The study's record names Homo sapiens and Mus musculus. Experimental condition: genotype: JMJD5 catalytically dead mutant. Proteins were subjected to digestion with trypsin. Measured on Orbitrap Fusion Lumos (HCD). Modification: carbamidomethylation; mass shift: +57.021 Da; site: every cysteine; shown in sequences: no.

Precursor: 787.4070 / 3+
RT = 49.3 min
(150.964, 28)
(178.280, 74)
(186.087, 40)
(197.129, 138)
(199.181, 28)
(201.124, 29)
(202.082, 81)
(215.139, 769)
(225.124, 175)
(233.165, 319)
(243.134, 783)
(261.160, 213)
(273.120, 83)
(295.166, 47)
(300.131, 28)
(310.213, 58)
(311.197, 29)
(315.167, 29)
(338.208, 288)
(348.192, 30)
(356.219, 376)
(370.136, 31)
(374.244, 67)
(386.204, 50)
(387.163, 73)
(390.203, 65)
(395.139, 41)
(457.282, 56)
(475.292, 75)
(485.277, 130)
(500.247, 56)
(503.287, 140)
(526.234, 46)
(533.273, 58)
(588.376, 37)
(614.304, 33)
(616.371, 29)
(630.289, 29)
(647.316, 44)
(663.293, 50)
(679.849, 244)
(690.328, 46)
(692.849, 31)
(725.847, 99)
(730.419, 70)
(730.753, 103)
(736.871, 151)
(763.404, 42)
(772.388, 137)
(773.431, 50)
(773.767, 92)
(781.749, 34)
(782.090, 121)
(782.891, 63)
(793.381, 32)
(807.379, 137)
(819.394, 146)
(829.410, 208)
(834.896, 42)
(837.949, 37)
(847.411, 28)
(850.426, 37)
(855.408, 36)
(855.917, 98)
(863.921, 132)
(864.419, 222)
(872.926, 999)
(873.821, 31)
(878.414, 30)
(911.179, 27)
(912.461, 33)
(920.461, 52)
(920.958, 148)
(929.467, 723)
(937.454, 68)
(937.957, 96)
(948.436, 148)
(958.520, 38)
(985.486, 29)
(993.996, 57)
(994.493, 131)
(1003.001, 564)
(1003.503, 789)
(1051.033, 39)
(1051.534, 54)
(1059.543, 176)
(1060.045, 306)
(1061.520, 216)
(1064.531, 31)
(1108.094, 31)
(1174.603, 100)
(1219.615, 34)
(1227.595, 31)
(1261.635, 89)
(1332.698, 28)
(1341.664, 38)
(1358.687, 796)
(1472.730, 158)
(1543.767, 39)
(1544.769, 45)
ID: ELLFLSNANPSLLERHCAYL
Certainty: confident
Modified residues: only the fixed ones | Chemical formula: C106H166N28O31S | Error: -0.1 ppm | Neutral mass: 2359.199 Da | Residues the ladder does not order: E1-L2, C17-A18, Y19-L20
Marked peaks:
| m/z | ion |
|---|---|
| 295.166 | y2 |
| 526.234 | y4 |
| 663.293 | y5 |
| 819.394 | y6 |
| 948.436 | y7 |
| 1061.520 | y8 |
| 1174.603 | y9 |
| 1261.635 | y10 |
| 1358.687 | y11 |
| 679.849 | y11++ |
| 1472.730 | y12 |
| 736.871 | y12++ |
| 1543.767 | y13 |
| 772.388 | y13++ |
| 829.410 | y14++ |
| 872.926 | y15++ |
| 929.467 | y16++ |
| 1003.001 | y17++ |
| 1059.543 | y18++ |
| 243.134 | b2 |
| 356.219 | b3 |
| 503.287 | b4 |
| 616.371 | b5 |
| 348.192 | y3-H2O |
| 1341.664 | y11-NH3 |
| 863.921 | y15-H2O++ |
| 864.419 | y15-NH3++ |
| 920.461 | y16-H2O++ |
| 920.958 | y16-NH3++ |
| 993.996 | y17-H2O++ |
| 994.493 | y17-NH3++ |
| 1051.033 | y18-NH3++ |
| 225.124 | b2-H2O |
| 338.208 | b3-H2O |
| 485.277 | b4-H2O |
| 215.139 | a2 |
| 475.292 | a4 |
| 588.376 | a5 |
| 186.087 | internal-NA |
| 201.124 | internal-LS |
| 202.082 | internal-SN |
| 233.165 | internal-LF-CO |
| 261.160 | internal-LF |
| 273.120 | internal-SNA |
| 300.131 | internal-NAN |
| 315.167 | internal-LSN |
| 374.244 | internal-LLF |
| 386.204 | internal-LSNA |
| 387.163 | internal-SNAN |
| 395.139 | internal-CAY |
| 1003.503 | y17++ isotope |
| 1051.534 | y18-NH3++ isotope |
| 1060.045 | y18++ isotope |
| 1544.769 | y13 isotope |